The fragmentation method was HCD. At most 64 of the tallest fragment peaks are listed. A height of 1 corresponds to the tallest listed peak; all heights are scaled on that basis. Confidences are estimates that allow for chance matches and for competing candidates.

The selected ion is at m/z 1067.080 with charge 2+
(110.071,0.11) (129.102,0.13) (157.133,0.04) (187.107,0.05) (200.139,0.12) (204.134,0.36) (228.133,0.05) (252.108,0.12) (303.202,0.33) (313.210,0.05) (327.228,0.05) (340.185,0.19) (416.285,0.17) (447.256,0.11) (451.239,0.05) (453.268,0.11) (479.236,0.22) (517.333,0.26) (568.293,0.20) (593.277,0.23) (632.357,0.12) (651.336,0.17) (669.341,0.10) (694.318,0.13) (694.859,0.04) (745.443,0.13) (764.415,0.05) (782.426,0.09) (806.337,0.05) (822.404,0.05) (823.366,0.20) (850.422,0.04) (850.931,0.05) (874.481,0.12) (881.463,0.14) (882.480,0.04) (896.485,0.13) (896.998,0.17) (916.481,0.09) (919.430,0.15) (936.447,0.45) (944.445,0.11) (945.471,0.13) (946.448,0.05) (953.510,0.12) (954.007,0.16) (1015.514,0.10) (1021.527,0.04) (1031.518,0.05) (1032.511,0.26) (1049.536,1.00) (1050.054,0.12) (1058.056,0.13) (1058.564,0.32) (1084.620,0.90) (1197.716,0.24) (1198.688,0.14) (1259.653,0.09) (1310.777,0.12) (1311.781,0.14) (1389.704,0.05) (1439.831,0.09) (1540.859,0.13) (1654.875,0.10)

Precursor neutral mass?
The value is 2132.145 Da, the product of (m/z − 1.00728) and 2.

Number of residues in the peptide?
19 residues long.

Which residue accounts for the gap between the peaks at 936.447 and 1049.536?
gap=113.089; residue=leucine or isoleucine (L/I); residue mass=113.084

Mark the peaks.
y(2) +GK at 204.13; y(3) +V at 303.20; y(4) +L at 416.29; y(5) +T at 517.33; y(6) +D at 632.36; y(7) +L at 745.44; y(8) +E at 874.48; y(10) +PI at 1084.62; y(11) +L at 1197.72; y(12) +L at 1310.78; y(13) +E at 1439.83; y(14) +T at 1540.86; y(16)(2+) +HN at 896.49; y(17)(2+) +N at 953.51; b(2) +NI at 228.13; b(4) +NH at 479.24; b(5) +N at 593.28; b(6) +T at 694.32; b(7) +E at 823.37; b(8) +L at 936.45; b(9) +L at 1049.54; b(11) +PI at 1259.65; b(12)(2+) +E at 694.86; y(1)-18 at 129.10; y(2)-17 at 187.11; b(7)-17 at 806.34; b(8)-17 at 919.43; b(9)-18 at 1031.52; b(9)-17 at 1032.51; b(15)-18(2+) at 850.42; b(15)-17(2+) at 850.93; a(2) at 200.14; a(4) at 451.24; parent-18(2+) at 1058.06; parent-17(2+) at 1058.56; int. NH at 252.11; int. PIE at 340.19; int. ELLP at 453.27; int. PIELD at 568.29; int. PIELDT at 669.34; imm. H at 110.07; y(17)(2+) isotope at 954.01; y(12) isotope at 1311.78

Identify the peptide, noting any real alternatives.
NINHNTELLPIELDTLVGK (0.99)

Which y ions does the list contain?
y2, y3, y4, y5, y6, y7, y8, y10, y11, y12, y13, y14, y16 and y17.